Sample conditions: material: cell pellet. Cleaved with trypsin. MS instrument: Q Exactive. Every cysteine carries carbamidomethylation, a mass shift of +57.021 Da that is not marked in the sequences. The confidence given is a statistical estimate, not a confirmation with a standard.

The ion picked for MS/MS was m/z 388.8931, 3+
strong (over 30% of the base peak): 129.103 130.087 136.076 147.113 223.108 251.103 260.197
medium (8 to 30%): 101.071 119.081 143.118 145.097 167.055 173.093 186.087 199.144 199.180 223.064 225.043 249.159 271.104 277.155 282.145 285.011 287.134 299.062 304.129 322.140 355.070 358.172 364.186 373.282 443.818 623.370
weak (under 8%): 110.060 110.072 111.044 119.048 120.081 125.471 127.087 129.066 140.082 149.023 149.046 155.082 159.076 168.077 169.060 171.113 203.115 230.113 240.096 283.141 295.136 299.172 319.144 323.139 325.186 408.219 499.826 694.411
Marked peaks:
147.113	y1
260.197	y2
373.282	y3
623.370	y5
694.411	y6
173.093	b2
358.172	b4
129.103	y1-H2O
130.087	y1-NH3
155.082	b2-H2O
283.141	b3-H2O
145.097	a2
287.134	TQG internal
299.172	QGL internal
304.129	ASY-H2O internal
322.140	ASY internal
364.186	SYI internal
101.071	imm. Q
136.076	imm. Y
Call: ATQGLASYIIK [0.99]
Modified residues: none; Molecular formula: C53H89N13O16; Calculated monoisotopic mass: 1163.6550 Da; Intensity explained: 51%; Protein: Phospho-sugar mutase (pgcA, A0A0B7H150); Residues the ladder does not order: A1-T2, Q3-G4, S7-Y8